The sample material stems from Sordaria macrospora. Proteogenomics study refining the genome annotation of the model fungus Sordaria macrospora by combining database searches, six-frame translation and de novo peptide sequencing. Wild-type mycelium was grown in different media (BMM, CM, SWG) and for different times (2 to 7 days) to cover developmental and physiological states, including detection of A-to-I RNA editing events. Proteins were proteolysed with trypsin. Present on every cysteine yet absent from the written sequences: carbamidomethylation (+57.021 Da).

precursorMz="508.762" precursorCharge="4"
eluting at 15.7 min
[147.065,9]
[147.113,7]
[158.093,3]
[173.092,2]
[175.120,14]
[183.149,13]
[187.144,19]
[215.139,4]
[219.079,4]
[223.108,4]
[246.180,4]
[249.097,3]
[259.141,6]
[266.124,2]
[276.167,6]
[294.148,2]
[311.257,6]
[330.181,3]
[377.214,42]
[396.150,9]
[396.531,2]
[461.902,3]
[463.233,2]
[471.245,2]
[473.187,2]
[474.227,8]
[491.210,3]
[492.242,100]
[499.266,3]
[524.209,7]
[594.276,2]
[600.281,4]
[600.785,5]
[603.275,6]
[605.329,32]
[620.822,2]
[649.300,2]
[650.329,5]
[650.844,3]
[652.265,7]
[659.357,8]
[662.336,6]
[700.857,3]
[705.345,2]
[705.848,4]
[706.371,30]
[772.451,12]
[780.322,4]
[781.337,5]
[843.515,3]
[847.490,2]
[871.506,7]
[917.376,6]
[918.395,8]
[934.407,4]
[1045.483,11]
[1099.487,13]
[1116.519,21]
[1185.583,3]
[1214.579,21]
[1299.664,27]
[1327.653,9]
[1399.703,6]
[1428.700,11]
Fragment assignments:
175.120	y1
276.167	y2
377.214	y3
492.242	y4
605.329	y5
706.371	y6
396.150	b3
524.209	b4
652.265	b5
780.322	b6
917.376	b7
1045.483	b8
1116.519	b9
158.093	y1-NH3
259.141	y2-NH3
474.227	y4-H2O
1099.487	b9-NH3
705.345	b12-H2O(2+)
705.848	b12-NH3(2+)
187.144	int IT-CO
215.139	int IT
266.124	int HQ
Best candidate: [Acetyl]-SEHQQQHKAPITIDTTR [0.99]
Chemical formula: C85H138N28O30
Intensity explained: 59%
Taxon: Sordaria macrospora
Observed mass: 2031.019 Da